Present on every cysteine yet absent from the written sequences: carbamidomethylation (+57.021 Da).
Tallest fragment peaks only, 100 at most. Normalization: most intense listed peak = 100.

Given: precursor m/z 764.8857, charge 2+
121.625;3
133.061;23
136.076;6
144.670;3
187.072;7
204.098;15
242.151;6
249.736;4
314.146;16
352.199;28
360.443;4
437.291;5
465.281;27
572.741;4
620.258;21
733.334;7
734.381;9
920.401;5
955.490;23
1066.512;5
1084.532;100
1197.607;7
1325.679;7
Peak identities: {"133.06": "y1", "136.08": "immonium Y", "187.07": "y2-NH3", "204.10": "y2", "242.15": "int IQ", "314.15": "y3-H2O", "352.20": "b3", "465.28": "b4", "620.26": "int PTYEE", "955.49": "b8", "1066.51": "b9-H2O", "1084.53": "b9", "1197.61": "b10", "1325.68": "b11"}
Rank 1: LTHLPTYEEIQAN (prob. 99%)
Modifications: none
Theoretical neutral mass: 1527.7569 Da
Precursor mass error: -0.0 ppm
Share of listed intensity explained: 87%
Precursor neutral mass: 1527.757 Da
Cleavage: one end was not made by the enzyme

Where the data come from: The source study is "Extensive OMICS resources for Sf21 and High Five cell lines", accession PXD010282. Species listed for the study: Spodoptera frugiperda and Trichoplusia ni. Conditions of this sample: strain: High Five; material: cells; extract: tryptic peptides, high pH reversed-phase prefractionated; method: MaxQuant Andromeda peak list, HCD FTMS. Proteolysis was carried out with trypsin. Peaks come from MaxQuant's processed lists, in which most multiply charged fragments are given as 1+.